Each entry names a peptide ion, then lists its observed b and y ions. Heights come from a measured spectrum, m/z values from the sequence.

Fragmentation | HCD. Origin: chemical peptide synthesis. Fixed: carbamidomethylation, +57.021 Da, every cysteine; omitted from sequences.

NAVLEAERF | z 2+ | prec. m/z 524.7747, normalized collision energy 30
166.09 18 y(1)
186.09 38 b(2)
285.16 50 b(3)
322.19 5 y(2)
382.70 3 y(6)(2+)
398.24 2 b(4)
442.24 2 b(8)(2+)
451.23 5 y(3)
522.27 20 y(4)
651.31 42 y(5)
764.39 100 y(6)
863.46 43 y(7)
934.50 3 y(8)

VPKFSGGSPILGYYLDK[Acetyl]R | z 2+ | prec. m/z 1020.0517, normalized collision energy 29
175.12 13 y(1)
197.13 20 b(2)
325.22 32 b(3)
345.22 100 y(2)
460.25 15 y(3)
472.29 40 b(4)
559.32 15 b(5)
573.34 7 y(4)
616.35 7 b(6)
673.37 9 b(7)
736.40 16 y(5)
760.40 35 b(8)
899.46 8 y(6)
921.99 24 y(16)(2+)
956.48 43 y(7)
970.54 73 b(10)
1069.57 25 y(8)
1083.62 12 b(11)
1140.64 2 b(12)
1182.65 4 y(9)
1279.70 69 y(10)
1303.70 2 b(13)
1366.74 12 y(11)
1423.76 13 y(12)
1466.77 2 b(14)
1480.78 23 y(13)
1567.81 40 y(14)
1694.88 7 b(16)
1714.88 23 y(15)
1842.97 7 y(16)

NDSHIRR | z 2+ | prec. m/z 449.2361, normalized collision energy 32
175.12 24 y(1)
230.08 5 b(2)
291.19 6 y(4)(2+)
331.22 2 y(2)
334.70 100 y(5)(2+)
392.21 6 y(6)(2+)
444.30 3 y(3)
454.17 4 b(4)
567.25 3 b(5)
581.36 2 y(4)
668.40 1 y(5)
723.35 8 b(6)

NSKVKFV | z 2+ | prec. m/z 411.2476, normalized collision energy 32
118.09 80 y(1)
202.08 34 b(2)
265.15 100 y(2)
310.71 29 y(5)(2+)
330.18 24 b(3)
352.71 36 b(6)(2+)
354.23 71 y(6)(2+)
393.25 98 y(3)
429.25 93 b(4)
492.32 60 y(4)
557.34 20 b(5)
620.41 74 y(5)
704.41 19 b(6)
707.45 78 y(6)

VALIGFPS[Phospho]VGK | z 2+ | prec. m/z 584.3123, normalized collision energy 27
147.11 1 y(1)
171.11 36 b(2)
204.13 3 y(2)
284.20 72 b(3)
303.20 2 y(3)
397.28 10 b(4)
442.72 6 y(8)(2+)
454.30 3 b(5)
499.26 10 y(9)(2+)
534.78 1 y(10)(2+)
567.25 21 y(5)
601.37 4 b(6)
714.32 11 y(6)
771.34 100 y(7)
884.43 46 y(8)
997.51 19 y(9)
1068.55 6 y(10)

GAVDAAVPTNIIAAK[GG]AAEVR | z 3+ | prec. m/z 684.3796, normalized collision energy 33
129.07 8 b(2)
175.12 8 y(1)
228.13 17 b(3)
274.19 16 y(2)
343.16 14 b(4)
394.22 2 y(6)(2+)
403.23 10 y(3)
414.20 11 b(5)
429.74 1 y(7)(2+)
465.26 2 y(8)(2+)
474.27 12 y(4)
485.24 23 b(6)
521.80 3 y(9)(2+)
545.30 26 y(5)
578.35 1 y(10)(2+)
584.30 6 b(7)
635.37 4 y(11)(2+)
685.89 3 y(12)(2+)
734.42 82 y(13)(2+)
782.40 2 b(9)
783.95 23 y(14)(2+)
787.44 23 y(6)
819.47 1 y(15)(2+)
858.48 43 y(7)
912.50 1 y(17)(2+)
929.52 100 y(8)
1042.60 84 y(9)
1155.68 17 y(10)
1269.73 15 y(11)
1370.78 8 y(12)
1467.83 43 y(13)

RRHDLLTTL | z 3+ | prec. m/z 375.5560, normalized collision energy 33
132.10 25 y(1)
225.64 3 b(3)(2+)
233.15 5 y(2)
283.15 100 b(4)(2+)
313.21 2 b(2)
339.69 28 b(5)(2+)
396.24 21 b(6)(2+)
446.76 8 b(7)(2+)
450.27 1 b(3)
497.28 2 b(8)(2+)
565.30 2 b(4)
678.38 1 b(5)

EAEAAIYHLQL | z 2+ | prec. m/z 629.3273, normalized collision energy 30
132.10 20 y(1)
201.09 100 b(2)
260.16 9 y(2)
330.13 35 b(3)
373.24 10 y(3)
393.73 3 y(6)(2+)
401.17 12 b(4)
429.25 2 y(7)(2+)
472.20 15 b(5)
510.30 52 y(4)
585.29 3 b(6)
673.37 71 y(5)
786.45 54 y(6)
857.49 59 y(7)
885.41 3 b(8)
928.53 41 y(8)
998.49 3 b(9)
1057.57 20 y(9)
1126.55 2 b(10)
1128.60 2 y(10)